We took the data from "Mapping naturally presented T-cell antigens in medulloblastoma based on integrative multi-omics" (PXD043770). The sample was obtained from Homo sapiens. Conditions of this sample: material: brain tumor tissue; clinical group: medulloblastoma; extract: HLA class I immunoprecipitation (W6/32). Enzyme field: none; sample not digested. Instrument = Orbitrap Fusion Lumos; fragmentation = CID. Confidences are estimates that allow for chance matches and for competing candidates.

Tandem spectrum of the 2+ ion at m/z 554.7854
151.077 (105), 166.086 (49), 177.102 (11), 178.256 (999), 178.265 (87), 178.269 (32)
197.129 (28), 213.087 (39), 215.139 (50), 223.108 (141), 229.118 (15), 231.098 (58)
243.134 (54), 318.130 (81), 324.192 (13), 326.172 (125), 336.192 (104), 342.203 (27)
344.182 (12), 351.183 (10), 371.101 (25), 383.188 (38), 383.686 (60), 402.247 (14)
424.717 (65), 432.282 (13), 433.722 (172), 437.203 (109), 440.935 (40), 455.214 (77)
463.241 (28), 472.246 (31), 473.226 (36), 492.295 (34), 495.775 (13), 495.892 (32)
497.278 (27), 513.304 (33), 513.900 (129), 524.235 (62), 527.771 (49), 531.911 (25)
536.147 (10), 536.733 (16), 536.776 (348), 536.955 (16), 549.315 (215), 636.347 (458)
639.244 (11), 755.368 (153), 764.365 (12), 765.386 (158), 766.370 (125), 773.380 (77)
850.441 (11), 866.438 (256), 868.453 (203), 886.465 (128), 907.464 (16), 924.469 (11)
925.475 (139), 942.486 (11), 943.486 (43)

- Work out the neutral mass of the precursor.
  1107.556 Da [(m/z − 1.00728) × 2].

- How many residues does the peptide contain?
  The peptide has 10 residues.

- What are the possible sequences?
  EITESGRIGF
Confidence: very high, 99%

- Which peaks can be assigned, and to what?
  y1 at 166.086; y2 at 223.108; y3 at 336.192; y4 at 492.295; y5 at 549.315; y6 at 636.347; y7 at 765.386; y8 at 866.438; y8++ at 433.722; b2 at 243.134; b3 at 344.182; b4 at 473.226; b7 at 773.380; b8 at 886.465; b9 at 943.486; b9++ at 472.246; y8-H2O++ at 424.717; b3-H2O at 326.172; b4-H2O at 455.214; b7-H2O at 755.368; b8-H2O at 868.453; b9-H2O at 925.475; b9-H2O++ at 463.241; a2 at 215.139; TE-H2O internal at 213.087; TE internal at 231.098; TES internal at 318.130

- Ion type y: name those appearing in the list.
  y1, y2, y3, y4, y5, y6, y7 and y8.